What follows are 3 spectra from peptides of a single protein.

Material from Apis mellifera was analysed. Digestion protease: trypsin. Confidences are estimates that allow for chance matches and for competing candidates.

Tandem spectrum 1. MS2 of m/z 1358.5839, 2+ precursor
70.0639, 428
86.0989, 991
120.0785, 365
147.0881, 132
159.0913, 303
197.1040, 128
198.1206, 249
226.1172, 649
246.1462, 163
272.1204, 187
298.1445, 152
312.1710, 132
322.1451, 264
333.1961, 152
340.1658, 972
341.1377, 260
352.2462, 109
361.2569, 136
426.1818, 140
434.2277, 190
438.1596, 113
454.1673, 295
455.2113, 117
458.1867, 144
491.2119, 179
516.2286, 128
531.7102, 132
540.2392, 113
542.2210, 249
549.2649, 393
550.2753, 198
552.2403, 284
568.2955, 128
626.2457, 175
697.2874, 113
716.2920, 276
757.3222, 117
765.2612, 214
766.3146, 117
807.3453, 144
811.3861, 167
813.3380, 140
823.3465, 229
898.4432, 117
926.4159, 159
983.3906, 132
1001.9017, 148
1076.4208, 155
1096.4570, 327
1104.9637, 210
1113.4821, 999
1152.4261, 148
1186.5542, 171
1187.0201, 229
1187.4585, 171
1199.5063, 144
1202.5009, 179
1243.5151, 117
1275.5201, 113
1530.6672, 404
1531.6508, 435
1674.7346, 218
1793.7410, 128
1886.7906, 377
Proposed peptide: DDLFPQNPDGSPSFSDADYVDTWK
Reliability: confident
What each peak is:
70.0639	P immonium
86.0989	L/I immonium
120.0785	F immonium
159.0913	W immonium
198.1206	internal PQ-CO
226.1172	internal PQ
272.1204	internal SPS
333.1961	y2
340.1658	internal PQN
434.2277	y3
491.2119	b4
549.2649	y4
550.2753	y4 isotope
552.2403	internal PQNPD
757.3222	y13-NH3(2+)
811.3861	y6
813.3380	b7-NH3
926.4159	y7
1104.9637	y20-NH3(2+)
1113.4821	y20(2+)
1187.0201	y21(2+)
1199.5063	y10
1243.5151	y22(2+)
1530.6672	y13
1531.6508	y13 isotope
1674.7346	y15
1886.7906	y17

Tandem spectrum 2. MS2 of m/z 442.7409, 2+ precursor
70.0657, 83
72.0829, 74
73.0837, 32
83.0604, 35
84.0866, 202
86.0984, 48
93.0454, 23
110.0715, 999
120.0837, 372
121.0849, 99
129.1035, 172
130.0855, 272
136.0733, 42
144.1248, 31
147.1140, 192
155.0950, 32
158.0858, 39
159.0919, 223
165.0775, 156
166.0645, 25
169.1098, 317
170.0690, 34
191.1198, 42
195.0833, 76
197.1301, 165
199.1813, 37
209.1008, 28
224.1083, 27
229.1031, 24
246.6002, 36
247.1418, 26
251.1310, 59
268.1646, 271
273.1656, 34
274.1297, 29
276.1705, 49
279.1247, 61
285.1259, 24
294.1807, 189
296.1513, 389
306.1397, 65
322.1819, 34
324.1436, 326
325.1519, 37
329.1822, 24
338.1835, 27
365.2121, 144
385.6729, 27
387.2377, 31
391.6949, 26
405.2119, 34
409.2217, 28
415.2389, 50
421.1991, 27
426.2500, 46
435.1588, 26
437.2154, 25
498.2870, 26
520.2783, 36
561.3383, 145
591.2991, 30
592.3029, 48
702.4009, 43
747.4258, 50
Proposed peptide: HWPVAFK
Reliability: confident
What each peak is:
70.0657	P immonium
72.0829	V immonium
110.0715	H immonium
120.0837	F immonium
121.0849	F immonium isotope
129.1035	y1-H2O
130.0855	y1-NH3
147.1140	y1
159.0919	W immonium
197.1301	internal PV
268.1646	internal PVA
276.1705	y2-H2O
294.1807	y2
296.1513	b5(2+)
306.1397	b2-H2O
324.1436	b2
325.1519	b2 isotope
365.2121	y3
415.2389	internal PVAF
421.1991	b3
520.2783	b4
561.3383	y5
591.2991	b5
747.4258	y6

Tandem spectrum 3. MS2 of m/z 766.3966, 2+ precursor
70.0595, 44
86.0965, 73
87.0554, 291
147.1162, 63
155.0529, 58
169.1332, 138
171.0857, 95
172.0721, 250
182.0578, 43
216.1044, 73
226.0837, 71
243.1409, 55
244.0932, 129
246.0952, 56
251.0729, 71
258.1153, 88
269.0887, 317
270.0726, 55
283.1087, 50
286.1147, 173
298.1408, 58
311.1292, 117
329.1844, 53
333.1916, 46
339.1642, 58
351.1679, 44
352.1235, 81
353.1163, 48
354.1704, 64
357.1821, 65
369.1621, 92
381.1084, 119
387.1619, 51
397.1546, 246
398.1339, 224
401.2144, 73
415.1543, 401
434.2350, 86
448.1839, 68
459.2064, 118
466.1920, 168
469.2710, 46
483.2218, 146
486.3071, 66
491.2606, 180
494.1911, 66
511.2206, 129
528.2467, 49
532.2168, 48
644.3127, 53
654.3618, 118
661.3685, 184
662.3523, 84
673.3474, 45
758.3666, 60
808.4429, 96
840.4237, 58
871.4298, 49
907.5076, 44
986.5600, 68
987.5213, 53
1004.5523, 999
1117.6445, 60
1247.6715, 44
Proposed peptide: NGNEIPVFGLGTWK
Reliability: confident
What each peak is:
86.0965	L/I immonium
87.0554	a1
147.1162	y1
172.0721	b2
226.0837	internal NE-H2O
244.0932	internal NE
258.1153	a3
269.0887	b3-NH3
286.1147	b3
329.1844	internal GLGT
333.1916	y2
339.1642	internal NEI-H2O
357.1821	internal NEI
387.1619	a4
397.1546	b4-H2O
398.1339	b4-NH3
401.2144	internal PVFG
415.1543	b4
434.2350	y3
491.2606	y4
511.2206	b5-NH3
528.2467	b5
661.3685	y6
808.4429	y7
871.4298	b8
907.5076	y8
986.5600	y9-H2O
987.5213	y9-NH3
1004.5523	y9
1117.6445	y10

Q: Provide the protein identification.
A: Aldose reductase (551968, A0A7M7RB96).

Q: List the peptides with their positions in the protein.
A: NGNEIPVFGLGTWK (13-26), HWPVAFK (115-121), DDLFPQNPDGSPSFSDADYVDTWK (124-147).

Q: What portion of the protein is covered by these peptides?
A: Coverage by residue: 45 of 318 (14%).